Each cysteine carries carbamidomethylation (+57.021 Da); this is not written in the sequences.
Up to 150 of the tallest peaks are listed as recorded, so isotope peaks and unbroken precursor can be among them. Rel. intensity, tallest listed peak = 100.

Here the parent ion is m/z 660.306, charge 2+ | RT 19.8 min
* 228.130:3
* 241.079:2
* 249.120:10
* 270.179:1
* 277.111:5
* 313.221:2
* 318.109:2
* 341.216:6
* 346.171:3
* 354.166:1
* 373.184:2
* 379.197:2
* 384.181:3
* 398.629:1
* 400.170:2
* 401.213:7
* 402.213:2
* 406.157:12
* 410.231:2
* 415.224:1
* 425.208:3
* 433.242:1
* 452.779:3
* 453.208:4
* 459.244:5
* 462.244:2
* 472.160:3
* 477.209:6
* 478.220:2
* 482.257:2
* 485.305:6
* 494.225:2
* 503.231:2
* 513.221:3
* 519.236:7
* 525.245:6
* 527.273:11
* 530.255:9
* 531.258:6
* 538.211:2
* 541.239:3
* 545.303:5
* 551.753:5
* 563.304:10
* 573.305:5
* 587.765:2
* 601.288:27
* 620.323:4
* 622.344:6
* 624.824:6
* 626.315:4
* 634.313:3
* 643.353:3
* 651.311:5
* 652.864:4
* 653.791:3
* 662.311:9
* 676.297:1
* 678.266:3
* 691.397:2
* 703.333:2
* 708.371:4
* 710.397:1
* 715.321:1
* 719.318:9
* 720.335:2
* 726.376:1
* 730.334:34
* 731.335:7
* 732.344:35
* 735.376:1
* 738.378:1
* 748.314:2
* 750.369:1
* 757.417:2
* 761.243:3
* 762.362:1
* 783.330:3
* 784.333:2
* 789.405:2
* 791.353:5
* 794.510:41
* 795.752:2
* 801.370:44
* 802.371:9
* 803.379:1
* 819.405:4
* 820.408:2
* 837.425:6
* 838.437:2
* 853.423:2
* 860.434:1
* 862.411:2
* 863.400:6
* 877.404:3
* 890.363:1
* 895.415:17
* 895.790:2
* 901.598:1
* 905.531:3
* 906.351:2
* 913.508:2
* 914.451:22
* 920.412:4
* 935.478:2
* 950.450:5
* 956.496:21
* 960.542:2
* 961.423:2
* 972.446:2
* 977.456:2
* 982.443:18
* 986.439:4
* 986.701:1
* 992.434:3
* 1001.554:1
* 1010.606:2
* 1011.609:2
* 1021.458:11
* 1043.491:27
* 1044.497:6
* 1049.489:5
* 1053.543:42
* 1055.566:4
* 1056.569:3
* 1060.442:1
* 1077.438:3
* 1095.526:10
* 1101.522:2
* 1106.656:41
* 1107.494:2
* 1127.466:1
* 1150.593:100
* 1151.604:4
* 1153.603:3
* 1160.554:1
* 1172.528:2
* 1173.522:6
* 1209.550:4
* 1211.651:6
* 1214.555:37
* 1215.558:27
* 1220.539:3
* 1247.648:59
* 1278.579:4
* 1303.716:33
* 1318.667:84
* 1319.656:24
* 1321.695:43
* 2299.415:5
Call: FEELAEAEPER, probability 99%
Modified residues: none | Chemical formula: C57H86N14O22 | Matched intensity: 20% | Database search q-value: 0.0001 | Protein match: fumarate reductase (NADH) (PDIGIT_LOCUS4557, A0A9W4UC20) | Residues: 142-152 | Neutral mass: 1318.597 Da
Peak annotations:
y7: 801.370
y6: 730.334
y9: 1043.491
y5: 601.288
y8: 914.451
b3: 406.157
a2: 249.120
y7 isotope: 802.371
y4: 530.255
b6: 719.318
y3: 401.213
y6 isotope: 731.335
b4: 519.236
y9 isotope: 1044.497
y4 isotope: 531.258
b2: 277.111
y3-NH3: 384.181
y4-NH3: 513.221
y10: 1172.528
y3 isotope: 402.213
y7 2nd isotope: 803.379
b10-H2O: 1127.466

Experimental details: This sample is of Periconia digitata origin. The sample: strain: Y3 (CNCM I-4278); material: mycelium. Cleavage enzyme: trypsin. Mass spectrometer used: timsTOF Pro.